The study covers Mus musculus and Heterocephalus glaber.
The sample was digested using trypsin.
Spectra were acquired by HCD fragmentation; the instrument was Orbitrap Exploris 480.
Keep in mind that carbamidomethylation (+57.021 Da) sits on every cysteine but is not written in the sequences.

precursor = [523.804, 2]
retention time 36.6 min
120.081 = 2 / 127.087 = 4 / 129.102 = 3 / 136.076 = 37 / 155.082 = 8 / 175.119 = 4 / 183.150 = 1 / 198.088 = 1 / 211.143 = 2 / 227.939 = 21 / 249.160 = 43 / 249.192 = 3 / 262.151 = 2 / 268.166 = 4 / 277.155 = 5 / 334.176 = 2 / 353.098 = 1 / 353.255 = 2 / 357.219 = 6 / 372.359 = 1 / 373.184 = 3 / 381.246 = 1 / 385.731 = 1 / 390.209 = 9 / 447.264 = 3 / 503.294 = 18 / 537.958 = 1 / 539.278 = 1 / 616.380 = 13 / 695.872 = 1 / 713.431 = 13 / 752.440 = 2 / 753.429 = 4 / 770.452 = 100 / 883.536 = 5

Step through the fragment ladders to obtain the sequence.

Precursor m/z 523.804, charge 2+, neutral mass 1045.593 Da.

y series, C-terminal end first, starting from the mass of water plus a proton (19.018):
y1 175.119: +156.101 = R
y2 262.151: +87.032 = S
y3 390.209: +128.058 = Q
y4 503.294: +113.085 = L/I
y5 616.380: +113.086 = L/I
y6 713.431: +97.051 = P
y7 770.452: +57.021 = G
y8 883.536: +113.084 = L/I
Delta mass, final y ion to intact peptide (MH+): 163.06 = Y

Reading from the N-terminal end, the b series starts at a proton (1.007):
b2 277.155: +276.148 = a gap consistent with L/I + Y
b3 334.176: +57.021 = G

The matching peptide is YIGPLIQSR; 1045.592 Da is its calculated mass. The mass differences alone cannot distinguish L from I.

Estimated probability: 0.99
Marked peaks: [(175.12, "y1"), (262.15, "y2"), (390.21, "y3"), (503.29, "y4"), (616.38, "y5"), (713.43, "y6"), (357.22, "y6(2+)"), (770.45, "y7"), (385.73, "y7(2+)"), (883.54, "y8"), (277.16, "b2"), (334.18, "b3"), (373.18, "y3-NH3"), (752.44, "y7-H2O"), (753.43, "y7-NH3"), (249.16, "a2"), (127.09, "internal-GP-CO"), (155.08, "internal-GP"), (183.15, "internal-PL-CO"), (211.14, "internal-PL"), (268.17, "internal-IGP"), (136.08, "imm Y")]